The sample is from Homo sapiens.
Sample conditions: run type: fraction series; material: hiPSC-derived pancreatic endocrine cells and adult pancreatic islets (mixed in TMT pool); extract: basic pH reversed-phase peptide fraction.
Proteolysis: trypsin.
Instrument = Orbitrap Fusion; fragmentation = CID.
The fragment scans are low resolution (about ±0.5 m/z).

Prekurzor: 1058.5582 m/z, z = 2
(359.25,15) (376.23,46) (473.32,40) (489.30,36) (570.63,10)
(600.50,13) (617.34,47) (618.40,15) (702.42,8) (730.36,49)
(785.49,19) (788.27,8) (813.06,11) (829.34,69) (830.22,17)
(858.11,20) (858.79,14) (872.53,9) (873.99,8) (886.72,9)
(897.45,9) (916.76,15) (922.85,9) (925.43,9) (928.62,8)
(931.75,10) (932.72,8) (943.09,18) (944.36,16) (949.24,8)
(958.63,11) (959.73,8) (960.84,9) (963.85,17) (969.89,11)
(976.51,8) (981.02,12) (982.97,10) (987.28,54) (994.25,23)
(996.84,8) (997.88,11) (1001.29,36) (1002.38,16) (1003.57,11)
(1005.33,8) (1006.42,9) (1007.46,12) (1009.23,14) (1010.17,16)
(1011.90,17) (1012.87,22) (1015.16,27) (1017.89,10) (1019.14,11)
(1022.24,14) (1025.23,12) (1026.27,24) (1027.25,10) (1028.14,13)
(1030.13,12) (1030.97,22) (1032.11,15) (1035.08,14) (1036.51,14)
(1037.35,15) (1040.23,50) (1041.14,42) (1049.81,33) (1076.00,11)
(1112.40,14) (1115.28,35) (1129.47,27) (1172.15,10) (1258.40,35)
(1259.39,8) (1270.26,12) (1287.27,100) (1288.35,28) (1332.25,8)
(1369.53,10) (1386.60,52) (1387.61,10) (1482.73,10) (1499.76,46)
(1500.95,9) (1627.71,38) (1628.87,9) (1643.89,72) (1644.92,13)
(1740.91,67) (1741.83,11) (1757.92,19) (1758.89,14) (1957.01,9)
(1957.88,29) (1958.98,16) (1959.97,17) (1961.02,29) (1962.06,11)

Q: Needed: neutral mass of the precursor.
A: 2115.102 Da, which is the difference m/z − 1.00728 multiplied by 2.

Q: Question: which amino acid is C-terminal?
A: The residue is lysine (K).

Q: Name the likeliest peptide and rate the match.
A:
#1 [+229.1629]-ENPC[+57.0215]QEQGDVIQIK[+229.1629] (secure)

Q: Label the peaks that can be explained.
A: 359.25 b1 or y1-NH3; 376.23 y1; 473.32 b2; 489.30 y2; 617.34 y3; 618.40 y3 iso1; 702.42 a4; 730.36 y4 or b4; 829.34 y5; 830.22 y5 iso1; 858.11 b5; 944.36 y6; 987.28 b6; 1001.29 y7; 1002.38 y7 iso1; 1049.81 precursor-H2O^2+; 1115.28 b7; 1129.47 y8; 1258.40 y9; 1259.39 y9 iso1; 1287.27 b9; 1288.35 b9 iso1; 1369.53 b10-NH3; 1386.60 y10 or b10; 1499.76 b11; 1500.95 b11 iso1; 1627.71 b12; 1628.87 b12 iso1; 1643.89 y12; 1644.92 y12 iso1; 1740.91 b13; 1741.83 b13 iso1; 1757.92 y13; 1758.89 y13 iso1